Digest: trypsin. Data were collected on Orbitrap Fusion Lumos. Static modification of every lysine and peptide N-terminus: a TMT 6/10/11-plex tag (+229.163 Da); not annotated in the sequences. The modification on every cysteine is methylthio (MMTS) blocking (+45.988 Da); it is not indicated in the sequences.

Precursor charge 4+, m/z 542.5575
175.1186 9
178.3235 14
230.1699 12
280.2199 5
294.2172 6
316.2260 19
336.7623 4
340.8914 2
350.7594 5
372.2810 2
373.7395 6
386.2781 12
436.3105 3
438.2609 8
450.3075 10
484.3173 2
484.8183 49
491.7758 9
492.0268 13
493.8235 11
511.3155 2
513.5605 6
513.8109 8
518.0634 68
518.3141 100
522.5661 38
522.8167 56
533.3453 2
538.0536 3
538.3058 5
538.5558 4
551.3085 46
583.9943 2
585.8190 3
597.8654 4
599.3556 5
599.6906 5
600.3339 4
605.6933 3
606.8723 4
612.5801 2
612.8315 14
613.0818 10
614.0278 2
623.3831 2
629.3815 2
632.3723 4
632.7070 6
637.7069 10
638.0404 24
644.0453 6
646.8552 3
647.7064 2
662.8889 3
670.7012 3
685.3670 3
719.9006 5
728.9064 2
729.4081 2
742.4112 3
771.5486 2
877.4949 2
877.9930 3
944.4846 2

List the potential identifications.
1. KLAQS[Phospho]PEEDKVR - 99%

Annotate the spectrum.
| m/z | ion |
|---|---|
| 175.1186 | y1 |
| 230.1699 | cleaved tag |
| 294.2172 | b1(2+) |
| 316.2260 | y3(2+) |
| 350.7594 | b2(2+) |
| 373.7395 | y4(2+) |
| 386.2781 | b3(2+) |
| 438.2609 | y5(2+) |
| 450.3075 | b4(2+) |
| 484.8183 | b5-98(2+) |
| 518.0634 | p-98(4+) |
| 518.3141 | p-98(4+) 13C |
| 533.3453 | b6-98(2+) |
| 538.0536 | p-18(4+) |
| 538.3058 | p-17(4+) |
| 538.5558 | p-17(4+) 13C |
| 551.3085 | y7(2+) |
| 585.8190 | y8-98(2+) |
| 597.8654 | b7-98(2+) |
| 646.8552 | b7(2+) |
| 685.3670 | y10-98(2+) |
| 719.9006 | b9-98(2+) |
| 771.5486 | b3 |